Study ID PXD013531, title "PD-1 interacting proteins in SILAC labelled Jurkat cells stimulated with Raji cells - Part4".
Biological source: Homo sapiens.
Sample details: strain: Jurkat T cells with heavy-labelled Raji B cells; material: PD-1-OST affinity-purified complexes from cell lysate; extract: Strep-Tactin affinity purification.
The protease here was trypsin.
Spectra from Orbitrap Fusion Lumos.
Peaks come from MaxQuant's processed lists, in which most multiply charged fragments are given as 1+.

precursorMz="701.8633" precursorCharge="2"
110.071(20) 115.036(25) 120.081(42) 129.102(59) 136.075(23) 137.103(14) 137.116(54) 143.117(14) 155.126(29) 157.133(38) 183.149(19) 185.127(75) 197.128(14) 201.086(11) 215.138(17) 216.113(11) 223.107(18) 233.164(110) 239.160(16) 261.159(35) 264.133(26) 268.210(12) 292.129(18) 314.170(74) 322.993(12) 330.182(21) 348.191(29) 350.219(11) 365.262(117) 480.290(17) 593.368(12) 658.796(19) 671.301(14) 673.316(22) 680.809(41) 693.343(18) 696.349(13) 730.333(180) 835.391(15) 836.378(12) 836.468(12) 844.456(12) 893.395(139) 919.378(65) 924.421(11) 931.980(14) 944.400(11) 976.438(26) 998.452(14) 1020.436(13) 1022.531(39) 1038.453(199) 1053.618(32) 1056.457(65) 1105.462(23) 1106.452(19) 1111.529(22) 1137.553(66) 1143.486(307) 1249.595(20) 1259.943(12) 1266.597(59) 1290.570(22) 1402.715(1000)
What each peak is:
y1	155.13
y2	268.21
y3	365.26
y4	480.29
y5	593.37
y7	836.47
y8	1022.53
y9	1137.55
y10	1266.60
b8	1038.45
y1-H2O	137.12
y10-NH3	1249.60
b8-H2O	1020.44
precursor-NH3++	693.34
precursor	1402.72
Candidate: K(+8.01)EDWNEIDPIK(+8.01)
Match confidence: high
Modifications: a heavy SILAC label on K1 and a heavy SILAC label on K11 | Theoretical neutral mass: 1401.7111 Da | Explained intensity: 47% | Backbone bonds with an ion: 9 of 10 | Protein: Polypeptide N-acetylgalactosaminyltransferase 2 (GALNT2, Q10471) | Protein positions: 42-52 | Taxon: Homo sapiens | Measured neutral mass: 1401.712 Da